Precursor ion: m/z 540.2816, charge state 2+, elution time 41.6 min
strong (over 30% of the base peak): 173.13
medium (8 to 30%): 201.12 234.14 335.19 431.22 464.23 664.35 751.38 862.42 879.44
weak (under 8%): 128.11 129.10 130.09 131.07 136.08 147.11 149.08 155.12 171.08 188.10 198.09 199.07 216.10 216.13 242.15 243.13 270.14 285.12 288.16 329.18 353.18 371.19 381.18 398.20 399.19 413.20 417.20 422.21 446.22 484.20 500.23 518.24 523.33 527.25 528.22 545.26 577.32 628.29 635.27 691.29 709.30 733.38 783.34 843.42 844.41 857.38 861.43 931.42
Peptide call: SIQSSLETSK (confidence 0.99)
Mods: none
Formula: C44H78N12O19
Precursor mass error: -1.8 ppm
Explained intensity: 86%
Bonds covered: 8 of 9
Protein's organism: Marchantia polymorpha
Measured neutral mass: 1078.549 Da
Order not fixed by the main ion series: S1-I2
Assigned peaks: 129.10: y(1)-H2O; 130.09: y(1)-NH3; 147.11: y(1); 173.13: a(2); 188.10: int(QS-CO); 198.09: int(QS-H2O); 201.12: b(2); 216.10: int(QS); 216.13: y(2)-H2O; 234.14: y(2); 242.15: int(IQ); 243.13: int(LE); 270.14: int(SSL-H2O); 288.16: int(SSL); 329.18: b(3); 335.19: y(3); 398.20: b(4)-H2O; 399.19: b(4)-NH3; 417.20: int(SSLE); 431.22: y(8)-H2O(2+); 446.22: y(4)-H2O; 464.23: y(4); 577.32: y(5); 664.35: y(6); 733.38: y(7)-H2O; 751.38: y(7); 861.43: y(8)-H2O; 862.42: y(8)-NH3; 879.44: y(8)

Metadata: This one is from Marchantia polymorpha. Enzyme: trypsin. Instrument = Orbitrap Exploris 480; fragmentation = HCD.